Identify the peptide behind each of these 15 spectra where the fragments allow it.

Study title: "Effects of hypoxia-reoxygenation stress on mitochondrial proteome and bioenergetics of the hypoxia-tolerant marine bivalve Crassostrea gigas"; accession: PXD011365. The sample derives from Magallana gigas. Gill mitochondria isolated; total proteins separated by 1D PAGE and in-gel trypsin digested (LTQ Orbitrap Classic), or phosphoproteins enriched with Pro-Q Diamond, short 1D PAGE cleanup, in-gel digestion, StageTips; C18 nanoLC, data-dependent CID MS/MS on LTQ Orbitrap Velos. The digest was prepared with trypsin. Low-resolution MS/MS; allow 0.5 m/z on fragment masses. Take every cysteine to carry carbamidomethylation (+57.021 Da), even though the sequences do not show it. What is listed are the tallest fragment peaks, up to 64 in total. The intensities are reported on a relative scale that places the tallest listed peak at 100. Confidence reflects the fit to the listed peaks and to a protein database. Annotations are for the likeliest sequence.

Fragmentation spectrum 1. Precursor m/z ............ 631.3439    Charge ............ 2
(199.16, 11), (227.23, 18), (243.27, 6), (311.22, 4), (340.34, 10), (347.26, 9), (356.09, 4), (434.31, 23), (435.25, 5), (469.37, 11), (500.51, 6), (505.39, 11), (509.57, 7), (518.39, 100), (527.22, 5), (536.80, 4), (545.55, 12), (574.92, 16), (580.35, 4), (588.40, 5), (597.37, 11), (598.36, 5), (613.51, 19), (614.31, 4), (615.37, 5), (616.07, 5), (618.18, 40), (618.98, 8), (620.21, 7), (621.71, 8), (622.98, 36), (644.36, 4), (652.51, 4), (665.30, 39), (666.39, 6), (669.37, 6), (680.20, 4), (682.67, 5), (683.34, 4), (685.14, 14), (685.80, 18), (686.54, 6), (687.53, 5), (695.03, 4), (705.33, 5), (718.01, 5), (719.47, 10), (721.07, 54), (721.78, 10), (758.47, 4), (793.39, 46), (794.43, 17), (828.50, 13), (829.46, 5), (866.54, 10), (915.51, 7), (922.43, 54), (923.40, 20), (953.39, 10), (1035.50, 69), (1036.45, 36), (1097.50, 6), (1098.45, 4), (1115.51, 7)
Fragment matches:
ion	m/z
y3	347.26
y4	434.31
y5	505.39
y6	665.30
y7	793.39
y8	922.43
y9	1035.50
y9(2+)	518.39
y10(2+)	574.92
b2	227.23
b3	340.34
b4	469.37
b5	597.37
b7	828.50
b8	915.51
b10	1115.51
b5-17	580.35
a2	199.16
y4+i	435.25
b5+i	598.36
y6+i	666.39
y7+i	794.43
b7+i	829.46
y8+i	923.40
y9+i	1036.45
Best hit: LLLEQCASTVK
Match confidence: confident
Monoisotopic mass: 1260.6748 Da
Precursor error: -1.2 ppm
Explained intensity: 59%
Backbone bonds with an ion: 9 of 10

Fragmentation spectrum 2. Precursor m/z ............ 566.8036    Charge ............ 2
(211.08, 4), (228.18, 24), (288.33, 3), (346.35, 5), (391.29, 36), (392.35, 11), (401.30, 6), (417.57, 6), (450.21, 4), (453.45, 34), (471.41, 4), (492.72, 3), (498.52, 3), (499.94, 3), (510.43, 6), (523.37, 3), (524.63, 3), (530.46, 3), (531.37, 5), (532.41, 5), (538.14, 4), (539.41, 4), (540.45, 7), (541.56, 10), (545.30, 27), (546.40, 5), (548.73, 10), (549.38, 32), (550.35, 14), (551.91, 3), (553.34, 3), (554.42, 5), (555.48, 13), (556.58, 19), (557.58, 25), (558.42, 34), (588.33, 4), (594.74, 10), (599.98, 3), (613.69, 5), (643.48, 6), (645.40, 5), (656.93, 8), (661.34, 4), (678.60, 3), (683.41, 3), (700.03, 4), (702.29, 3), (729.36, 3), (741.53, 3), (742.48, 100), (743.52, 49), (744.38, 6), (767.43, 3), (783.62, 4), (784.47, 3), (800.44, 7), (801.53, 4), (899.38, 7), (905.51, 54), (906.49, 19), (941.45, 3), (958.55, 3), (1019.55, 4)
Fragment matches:
ion	m/z
y2	288.33
y3	401.30
y5	645.40
y6	742.48
y7	905.51
y7(2+)	453.45
y8	1019.55
b2	228.18
b3	391.29
b8	958.55
b2-17	211.08
b8-17	941.45
precursor-18(2+)	557.58
b3+i	392.35
y6+i	743.52
y7+i	906.49
Best hit: INYPEDLIR
Match confidence: confident
Monoisotopic mass: 1131.5924 Da
Precursor error: +0.2 ppm
Explained intensity: 53%
Backbone bonds with an ion: 7 of 8

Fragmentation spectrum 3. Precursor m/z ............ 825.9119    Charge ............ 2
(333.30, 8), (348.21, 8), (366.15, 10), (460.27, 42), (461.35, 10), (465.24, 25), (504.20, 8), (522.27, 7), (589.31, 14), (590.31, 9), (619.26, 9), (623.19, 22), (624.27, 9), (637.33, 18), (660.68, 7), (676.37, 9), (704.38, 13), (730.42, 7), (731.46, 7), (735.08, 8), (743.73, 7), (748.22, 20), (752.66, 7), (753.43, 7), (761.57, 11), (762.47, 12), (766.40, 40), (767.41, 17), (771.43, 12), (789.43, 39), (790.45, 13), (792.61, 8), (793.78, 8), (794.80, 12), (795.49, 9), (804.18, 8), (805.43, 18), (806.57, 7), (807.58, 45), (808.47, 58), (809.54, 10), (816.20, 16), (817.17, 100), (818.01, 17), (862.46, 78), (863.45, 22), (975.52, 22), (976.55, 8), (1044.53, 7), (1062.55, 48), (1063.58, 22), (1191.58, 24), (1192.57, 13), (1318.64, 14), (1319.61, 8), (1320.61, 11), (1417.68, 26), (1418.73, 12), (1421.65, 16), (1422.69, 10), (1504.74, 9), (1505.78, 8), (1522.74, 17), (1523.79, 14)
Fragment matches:
ion	m/z
y3	333.30
y5	590.31
y6	704.38
y7	805.43
y8	862.46
y9	975.52
y10	1062.55
y11	1191.58
y12	1320.61
y13	1421.65
y14	1522.74
b4	460.27
b5	589.31
b6	676.37
b7	789.43
b12	1318.64
b13	1417.68
b14	1504.74
b7-18	771.43
precursor-18(2+)	817.17
b4+i	461.35
b7+i	790.45
y7+i	806.57
y8+i	863.45
y9+i	976.55
y10+i	1063.58
y11+i	1192.57
b12+i	1319.61
b13+i	1418.73
y13+i	1422.69
y14+i	1523.79
Best hit: KTTEESLGTNQEVSK
Match confidence: confident
Monoisotopic mass: 1649.8108 Da
Precursor error: -0.9 ppm
Explained intensity: 58%
Backbone bonds with an ion: 13 of 14

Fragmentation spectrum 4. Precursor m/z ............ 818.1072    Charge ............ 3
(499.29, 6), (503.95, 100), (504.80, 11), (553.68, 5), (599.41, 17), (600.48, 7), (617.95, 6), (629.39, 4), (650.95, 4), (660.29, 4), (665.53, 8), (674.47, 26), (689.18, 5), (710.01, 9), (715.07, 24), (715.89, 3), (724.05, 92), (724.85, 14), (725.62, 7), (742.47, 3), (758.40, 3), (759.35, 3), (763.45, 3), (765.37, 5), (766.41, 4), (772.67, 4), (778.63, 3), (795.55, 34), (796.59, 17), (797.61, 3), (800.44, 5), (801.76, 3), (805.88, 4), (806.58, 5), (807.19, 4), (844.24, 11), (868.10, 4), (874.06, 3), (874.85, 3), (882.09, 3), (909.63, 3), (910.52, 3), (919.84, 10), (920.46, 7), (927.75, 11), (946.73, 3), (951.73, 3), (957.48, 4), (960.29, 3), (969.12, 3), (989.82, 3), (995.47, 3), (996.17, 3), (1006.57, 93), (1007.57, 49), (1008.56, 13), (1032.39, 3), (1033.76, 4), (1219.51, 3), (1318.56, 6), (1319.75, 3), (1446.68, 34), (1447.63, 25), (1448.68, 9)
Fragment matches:
ion	m/z
y5	599.41
y7	795.55
y8	909.63
y9	1006.57
y9(2+)	503.95
b7	629.39
b8	758.40
b12(2+)	617.95
b13(2+)	674.47
b14	1446.68
b14(2+)	724.05
b18(2+)	927.75
b13-18(2+)	665.53
b14-18(2+)	715.07
y5+i	600.48
y7+i	796.59
y9+i	1007.57
b14+i	1447.63
Best hit: GGDGTLKEPYTDLVPNPVPITIR
Match confidence: probable
Monoisotopic mass: 2451.3009 Da
Precursor error: -0.5 ppm
Explained intensity: 71%
Backbone bonds with an ion: 8 of 22

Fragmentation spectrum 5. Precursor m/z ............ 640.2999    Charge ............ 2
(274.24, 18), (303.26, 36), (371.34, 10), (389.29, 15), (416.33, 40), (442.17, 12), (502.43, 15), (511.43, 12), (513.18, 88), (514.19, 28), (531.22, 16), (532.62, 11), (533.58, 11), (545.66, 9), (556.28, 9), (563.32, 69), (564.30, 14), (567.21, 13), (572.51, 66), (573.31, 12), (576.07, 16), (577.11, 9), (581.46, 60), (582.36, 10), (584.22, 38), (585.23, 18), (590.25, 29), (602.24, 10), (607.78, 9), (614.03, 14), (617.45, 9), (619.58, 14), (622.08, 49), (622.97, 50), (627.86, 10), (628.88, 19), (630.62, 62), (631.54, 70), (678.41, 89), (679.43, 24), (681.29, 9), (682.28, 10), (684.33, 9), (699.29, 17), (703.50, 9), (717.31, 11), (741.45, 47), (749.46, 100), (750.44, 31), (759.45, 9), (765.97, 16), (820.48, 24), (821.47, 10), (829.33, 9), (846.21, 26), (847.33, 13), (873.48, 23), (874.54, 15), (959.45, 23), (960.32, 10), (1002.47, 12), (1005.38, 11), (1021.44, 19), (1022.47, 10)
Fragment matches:
ion	m/z
y2	303.26
y3	416.33
y4	563.32
y5	678.41
y6	749.46
y7	820.48
y9	1021.44
y9(2+)	511.43
y10(2+)	576.07
b5	531.22
b6	602.24
b7	717.31
b4-18	442.17
b7-18	699.29
b9-18	959.45
precursor-18(2+)	631.54
y4+i	564.30
y5+i	679.43
y6+i	750.44
y7+i	821.47
b9-18+i	960.32
y9+i	1022.47
Best hit: EESNAADFIQR
Match confidence: confident
Monoisotopic mass: 1278.5840 Da
Precursor error: +0.9 ppm
Explained intensity: 42%
Backbone bonds with an ion: 8 of 10

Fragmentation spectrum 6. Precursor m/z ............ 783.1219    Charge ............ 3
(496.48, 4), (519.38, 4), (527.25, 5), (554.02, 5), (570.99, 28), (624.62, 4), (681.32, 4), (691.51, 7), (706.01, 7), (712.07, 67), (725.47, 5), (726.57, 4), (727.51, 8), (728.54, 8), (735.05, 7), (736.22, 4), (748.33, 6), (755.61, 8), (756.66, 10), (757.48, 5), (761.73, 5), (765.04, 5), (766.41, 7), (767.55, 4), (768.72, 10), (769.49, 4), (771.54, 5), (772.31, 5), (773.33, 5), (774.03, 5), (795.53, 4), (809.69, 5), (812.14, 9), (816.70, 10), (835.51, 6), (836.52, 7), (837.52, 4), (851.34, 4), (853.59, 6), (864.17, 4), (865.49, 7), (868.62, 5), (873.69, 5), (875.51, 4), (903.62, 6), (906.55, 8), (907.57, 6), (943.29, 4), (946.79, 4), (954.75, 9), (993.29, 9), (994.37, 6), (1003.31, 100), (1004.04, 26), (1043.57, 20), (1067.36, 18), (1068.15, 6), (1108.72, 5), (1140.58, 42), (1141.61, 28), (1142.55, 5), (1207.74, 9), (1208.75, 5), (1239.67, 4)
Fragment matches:
ion	m/z
y7	835.51
y8	906.55
y9	1043.57
y10	1140.58
y10(2+)	570.99
y11	1239.67
y13(2+)	691.51
y15(2+)	755.61
y16(2+)	812.14
y17(2+)	868.62
y19(2+)	954.75
y20(2+)	1003.31
y21(2+)	1067.36
y21(3+)	712.07
b7	725.47
b11(2+)	519.38
b12	1108.72
b13	1207.74
y8+i	907.57
y10+i	1141.61
b13+i	1208.75
Best hit: TIKPTAIIGAAAVPHAFTEGIIR
Match confidence: confident
Monoisotopic mass: 2346.3424 Da
Precursor error: +0.6 ppm
Explained intensity: 60%
Backbone bonds with an ion: 13 of 22

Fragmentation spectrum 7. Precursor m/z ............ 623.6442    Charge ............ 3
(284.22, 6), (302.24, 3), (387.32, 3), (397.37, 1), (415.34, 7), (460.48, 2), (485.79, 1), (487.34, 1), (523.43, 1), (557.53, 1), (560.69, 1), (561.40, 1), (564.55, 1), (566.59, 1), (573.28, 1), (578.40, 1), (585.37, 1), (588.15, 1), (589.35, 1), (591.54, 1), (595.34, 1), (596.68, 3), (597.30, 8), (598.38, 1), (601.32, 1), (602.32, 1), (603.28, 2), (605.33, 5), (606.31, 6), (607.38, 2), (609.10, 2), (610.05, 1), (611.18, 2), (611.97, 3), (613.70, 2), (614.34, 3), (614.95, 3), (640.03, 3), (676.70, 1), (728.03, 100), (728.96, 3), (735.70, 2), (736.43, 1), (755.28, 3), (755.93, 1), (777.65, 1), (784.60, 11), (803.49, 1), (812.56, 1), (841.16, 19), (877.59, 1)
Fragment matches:
ion	m/z
y12(2+)	728.03
y13(2+)	784.60
y14(2+)	841.16
b3	302.24
b4	415.34
a4	387.32
Best hit: STLIPDDLFYHGFSTR
Match confidence: probable
Monoisotopic mass: 1867.9105 Da
Precursor error: +0.2 ppm
Explained intensity: 61%
Backbone bonds with an ion: 3 of 15

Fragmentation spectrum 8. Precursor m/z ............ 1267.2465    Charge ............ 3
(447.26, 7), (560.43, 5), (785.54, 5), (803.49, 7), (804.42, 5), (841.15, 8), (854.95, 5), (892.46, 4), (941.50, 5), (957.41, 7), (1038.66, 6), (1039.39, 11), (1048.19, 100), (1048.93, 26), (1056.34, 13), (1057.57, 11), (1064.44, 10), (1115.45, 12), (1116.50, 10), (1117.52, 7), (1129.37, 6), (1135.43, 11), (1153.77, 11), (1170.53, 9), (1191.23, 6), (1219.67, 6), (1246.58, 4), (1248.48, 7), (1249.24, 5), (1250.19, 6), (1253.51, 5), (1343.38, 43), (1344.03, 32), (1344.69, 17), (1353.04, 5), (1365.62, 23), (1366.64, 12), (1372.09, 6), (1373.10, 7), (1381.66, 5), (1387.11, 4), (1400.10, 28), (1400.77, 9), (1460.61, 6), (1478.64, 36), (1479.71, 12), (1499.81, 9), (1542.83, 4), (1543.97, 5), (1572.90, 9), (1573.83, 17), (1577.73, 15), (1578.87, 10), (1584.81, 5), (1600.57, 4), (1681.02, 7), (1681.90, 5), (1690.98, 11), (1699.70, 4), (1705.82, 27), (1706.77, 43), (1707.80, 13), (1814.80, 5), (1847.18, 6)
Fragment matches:
ion	m/z
y7	803.49
y15(2+)	841.15
y19(2+)	1048.19
y24(2+)	1343.38
y25(2+)	1400.10
b9	1115.45
b13	1542.83
b14	1705.82
b27(2+)	1572.90
y7-18	785.54
b16-18(2+)	941.50
y19-18(2+) or y19-17(2+)	1039.39
b9+i	1116.50
b13+i	1543.97
Best hit: VLGFCDYFLPSDQYPPGYPYDSDDANFPLTGLR
Match confidence: possible

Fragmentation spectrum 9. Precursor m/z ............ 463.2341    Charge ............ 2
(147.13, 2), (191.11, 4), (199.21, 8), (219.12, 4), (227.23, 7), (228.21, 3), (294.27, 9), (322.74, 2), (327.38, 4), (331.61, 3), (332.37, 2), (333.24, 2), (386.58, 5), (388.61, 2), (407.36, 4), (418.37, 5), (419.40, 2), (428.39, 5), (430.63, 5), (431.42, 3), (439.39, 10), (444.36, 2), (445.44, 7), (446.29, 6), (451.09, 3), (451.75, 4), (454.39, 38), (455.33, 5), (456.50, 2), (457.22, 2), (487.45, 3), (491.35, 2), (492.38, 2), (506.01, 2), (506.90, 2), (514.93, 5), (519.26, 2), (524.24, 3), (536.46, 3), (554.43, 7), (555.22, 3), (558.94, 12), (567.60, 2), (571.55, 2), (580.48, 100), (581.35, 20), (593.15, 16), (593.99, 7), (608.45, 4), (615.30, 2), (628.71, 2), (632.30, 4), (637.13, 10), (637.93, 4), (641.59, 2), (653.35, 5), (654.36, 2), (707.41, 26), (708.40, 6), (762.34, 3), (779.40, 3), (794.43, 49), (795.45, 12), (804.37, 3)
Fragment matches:
ion	m/z
y1	147.13
y2	294.27
y3	407.36
y4	593.15
y5	707.41
y6	794.43
b2	219.12
b4	519.26
b5	632.30
b6	779.40
b5-17	615.30
b6-17	762.34
a2	191.11
precursor-18(2+)	454.39
y4+i	593.99
y5+i	708.40
y6+i	795.45
Best hit: MSNWLFK
Match confidence: confident
Monoisotopic mass: 924.4528 Da
Precursor error: +1.0 ppm
Explained intensity: 39%
Backbone bonds with an ion: 6 of 6

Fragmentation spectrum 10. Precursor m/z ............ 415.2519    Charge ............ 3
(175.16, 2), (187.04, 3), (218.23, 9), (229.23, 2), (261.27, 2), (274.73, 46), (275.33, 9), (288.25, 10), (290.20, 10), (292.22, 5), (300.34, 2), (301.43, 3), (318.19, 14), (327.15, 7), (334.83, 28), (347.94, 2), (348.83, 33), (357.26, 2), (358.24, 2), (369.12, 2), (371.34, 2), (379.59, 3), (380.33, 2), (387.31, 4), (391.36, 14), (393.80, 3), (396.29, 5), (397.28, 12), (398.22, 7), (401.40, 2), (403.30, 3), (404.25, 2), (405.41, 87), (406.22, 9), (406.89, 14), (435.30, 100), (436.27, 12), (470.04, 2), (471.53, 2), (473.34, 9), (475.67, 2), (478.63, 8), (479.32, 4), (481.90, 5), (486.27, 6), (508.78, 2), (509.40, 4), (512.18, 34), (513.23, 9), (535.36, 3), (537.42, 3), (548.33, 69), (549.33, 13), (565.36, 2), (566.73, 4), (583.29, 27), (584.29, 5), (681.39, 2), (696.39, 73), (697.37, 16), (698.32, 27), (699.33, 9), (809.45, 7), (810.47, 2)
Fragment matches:
ion	m/z
y1	175.16
y2	288.25
y3	435.30
y3(2+)	218.23
y4	548.33
y4(2+)	274.73
b3	357.26
b4	486.27
b5	583.29
b5(2+)	292.22
b6	696.39
b6(2+)	348.83
b7	809.45
b7(2+)	405.41
b9(2+)	535.36
y3+i	436.27
y4+i	549.33
b5+i	584.29
b6+i	697.37
b7+i	810.47
Best hit: KVEEPLIFLR
Match confidence: confident
Monoisotopic mass: 1242.7336 Da
Precursor error: +0.2 ppm
Explained intensity: 64%
Backbone bonds with an ion: 7 of 9

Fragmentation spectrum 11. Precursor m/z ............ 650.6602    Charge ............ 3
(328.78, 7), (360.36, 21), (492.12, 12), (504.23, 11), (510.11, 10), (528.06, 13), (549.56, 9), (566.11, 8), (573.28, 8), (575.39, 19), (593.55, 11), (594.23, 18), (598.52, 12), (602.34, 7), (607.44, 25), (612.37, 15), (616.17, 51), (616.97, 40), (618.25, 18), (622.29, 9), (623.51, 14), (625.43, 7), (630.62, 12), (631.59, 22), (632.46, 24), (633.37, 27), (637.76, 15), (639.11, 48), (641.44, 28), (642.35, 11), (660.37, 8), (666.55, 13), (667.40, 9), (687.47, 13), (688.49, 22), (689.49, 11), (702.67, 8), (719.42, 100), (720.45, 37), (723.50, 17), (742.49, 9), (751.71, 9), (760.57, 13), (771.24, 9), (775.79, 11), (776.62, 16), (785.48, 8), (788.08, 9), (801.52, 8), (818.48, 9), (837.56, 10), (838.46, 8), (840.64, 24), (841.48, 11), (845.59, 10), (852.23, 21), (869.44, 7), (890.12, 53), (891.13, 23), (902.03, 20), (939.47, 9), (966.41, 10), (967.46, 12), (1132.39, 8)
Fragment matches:
ion	m/z
y5	622.29
y6	719.42
y6(2+)	360.36
y7	818.48
y15(2+)	760.57
y17(2+)	845.59
b12	1132.39
b13(2+)	616.17
b17(2+)	852.23
y7-17	801.52
b8-18	785.48
b13-18(2+)	607.44
b11(2+) or y9(2+)	510.11
y6+i	720.45
Best hit: EMGLDLGSGASNVPINFTK
Match confidence: probable
Monoisotopic mass: 1948.9564 Da
Precursor error: +1.2 ppm
Explained intensity: 30%
Backbone bonds with an ion: 6 of 18

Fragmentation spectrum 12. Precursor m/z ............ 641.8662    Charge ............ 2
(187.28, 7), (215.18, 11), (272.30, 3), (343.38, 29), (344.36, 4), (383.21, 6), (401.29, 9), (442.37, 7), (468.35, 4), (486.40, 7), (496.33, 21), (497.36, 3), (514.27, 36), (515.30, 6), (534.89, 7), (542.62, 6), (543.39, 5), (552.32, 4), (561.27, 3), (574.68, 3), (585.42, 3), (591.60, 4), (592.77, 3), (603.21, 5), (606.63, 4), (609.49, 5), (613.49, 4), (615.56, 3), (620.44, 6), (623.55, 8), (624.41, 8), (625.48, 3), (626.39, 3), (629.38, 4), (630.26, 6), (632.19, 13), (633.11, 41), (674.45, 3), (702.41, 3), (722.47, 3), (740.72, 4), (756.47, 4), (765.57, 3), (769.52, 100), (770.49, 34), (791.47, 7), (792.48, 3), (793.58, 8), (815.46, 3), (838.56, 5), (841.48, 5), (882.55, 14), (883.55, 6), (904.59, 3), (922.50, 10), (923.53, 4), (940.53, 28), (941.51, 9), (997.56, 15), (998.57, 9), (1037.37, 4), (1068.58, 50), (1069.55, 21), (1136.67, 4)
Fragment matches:
ion	m/z
y3	343.38
y4	442.37
y5	543.39
y7	769.52
y8	882.55
y9	997.56
y10	1068.58
y10(2+)	534.89
b2	215.18
b4	401.29
b5	514.27
b8	841.48
b9	940.53
b11	1136.67
b4-18	383.21
b5-18	496.33
b7-18	722.47
b9-18	922.50
a2	187.28
a5	486.40
precursor-18(2+)	633.11
b5-18+i	497.36
b5+i	515.30
y7+i	770.49
y8+i	883.55
b9-18+i	923.53
b9+i	941.51
y9+i	998.57
y10+i	1069.55
Best hit: TLADLPETVPVK
Match confidence: confident
Monoisotopic mass: 1281.7180 Da
Precursor error: -0.1 ppm
Explained intensity: 76%
Backbone bonds with an ion: 8 of 11

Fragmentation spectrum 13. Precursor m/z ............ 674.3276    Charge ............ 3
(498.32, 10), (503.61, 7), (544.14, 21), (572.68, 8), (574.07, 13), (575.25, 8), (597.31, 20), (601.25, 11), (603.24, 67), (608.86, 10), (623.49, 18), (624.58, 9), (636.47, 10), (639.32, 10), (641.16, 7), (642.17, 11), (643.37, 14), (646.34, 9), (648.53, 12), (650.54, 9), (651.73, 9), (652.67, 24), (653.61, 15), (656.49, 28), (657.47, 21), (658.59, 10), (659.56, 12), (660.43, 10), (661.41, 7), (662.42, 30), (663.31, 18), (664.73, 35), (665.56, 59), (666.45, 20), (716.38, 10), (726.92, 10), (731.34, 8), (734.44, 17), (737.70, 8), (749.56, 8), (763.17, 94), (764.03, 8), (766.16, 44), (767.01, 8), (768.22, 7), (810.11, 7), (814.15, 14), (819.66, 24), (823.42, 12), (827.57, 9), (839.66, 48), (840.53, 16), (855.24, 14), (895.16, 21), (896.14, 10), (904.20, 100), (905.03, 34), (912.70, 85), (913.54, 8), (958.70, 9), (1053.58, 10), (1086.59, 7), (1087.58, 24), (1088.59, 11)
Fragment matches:
ion	m/z
y10(2+)	574.07
y11(2+)	623.49
y13(2+)	737.70
y14(2+)	766.16
y15(2+)	839.66
y16(2+)	904.20
y16(3+)	603.24
Best hit: DVEM(+15.99)GDIVTVGECRPLSK
Match confidence: probable
Monoisotopic mass: 2019.9605 Da
Precursor error: +0.2 ppm
Explained intensity: 24%
Backbone bonds with an ion: 6 of 17

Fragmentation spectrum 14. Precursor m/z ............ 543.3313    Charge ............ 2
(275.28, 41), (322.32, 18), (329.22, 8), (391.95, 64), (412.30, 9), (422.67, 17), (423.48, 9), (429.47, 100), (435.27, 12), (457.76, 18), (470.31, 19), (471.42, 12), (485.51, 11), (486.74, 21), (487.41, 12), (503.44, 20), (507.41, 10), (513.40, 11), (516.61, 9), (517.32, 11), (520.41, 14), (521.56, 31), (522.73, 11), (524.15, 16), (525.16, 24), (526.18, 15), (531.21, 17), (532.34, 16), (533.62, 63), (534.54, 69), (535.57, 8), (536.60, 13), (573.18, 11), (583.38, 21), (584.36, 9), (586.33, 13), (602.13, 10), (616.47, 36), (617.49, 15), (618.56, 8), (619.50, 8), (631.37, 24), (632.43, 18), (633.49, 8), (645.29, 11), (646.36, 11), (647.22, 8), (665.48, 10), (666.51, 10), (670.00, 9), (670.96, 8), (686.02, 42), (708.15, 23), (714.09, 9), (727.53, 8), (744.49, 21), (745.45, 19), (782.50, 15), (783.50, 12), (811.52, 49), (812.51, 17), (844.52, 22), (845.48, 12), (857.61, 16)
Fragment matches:
ion	m/z
y2	275.28
y4	503.44
y5	616.47
y6	744.49
y7	857.61
y7(2+)	429.47
b4	470.31
b5	583.38
b7	811.52
y6-17	727.53
precursor-18(2+)	534.54
b5+i	584.36
y5+i	617.49
b7+i	812.51
Best hit: LDLQILDKK
Match confidence: confident
Monoisotopic mass: 1084.6492 Da
Precursor error: -1.1 ppm
Explained intensity: 35%
Backbone bonds with an ion: 5 of 8

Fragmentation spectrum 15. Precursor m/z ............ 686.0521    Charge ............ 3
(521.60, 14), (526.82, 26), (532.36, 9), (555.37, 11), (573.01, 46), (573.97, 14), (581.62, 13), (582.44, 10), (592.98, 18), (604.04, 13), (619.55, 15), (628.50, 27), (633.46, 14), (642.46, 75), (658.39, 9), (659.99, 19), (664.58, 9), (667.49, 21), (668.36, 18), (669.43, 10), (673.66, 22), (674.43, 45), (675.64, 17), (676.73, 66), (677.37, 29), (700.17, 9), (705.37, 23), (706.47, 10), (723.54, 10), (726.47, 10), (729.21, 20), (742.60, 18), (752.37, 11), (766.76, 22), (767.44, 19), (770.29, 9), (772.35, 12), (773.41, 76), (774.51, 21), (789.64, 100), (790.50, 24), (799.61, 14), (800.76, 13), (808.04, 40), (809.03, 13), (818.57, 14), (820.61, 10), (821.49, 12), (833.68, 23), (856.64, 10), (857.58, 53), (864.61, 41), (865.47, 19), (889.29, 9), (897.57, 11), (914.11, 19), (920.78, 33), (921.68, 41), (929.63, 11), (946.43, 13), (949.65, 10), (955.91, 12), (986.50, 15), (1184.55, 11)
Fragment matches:
ion	m/z
y6	674.43
y7	773.41
y9	929.63
y10	986.50
y15(2+)	772.35
y17(2+)	857.58
y18(2+)	914.11
y19(2+)	949.65
b13	1184.55
b13(2+)	592.98
b14(2+)	642.46
b16(2+)	742.60
b12-18(2+) or y5-18	555.37
b14-18(2+) or y19(3+)	633.46
y7+i	774.51
Best hit: ASAIGIVAHSYGGVVTLELAK
Match confidence: confident
Monoisotopic mass: 2055.1364 Da
Precursor error: -1.0 ppm
Explained intensity: 29%
Backbone bonds with an ion: 10 of 20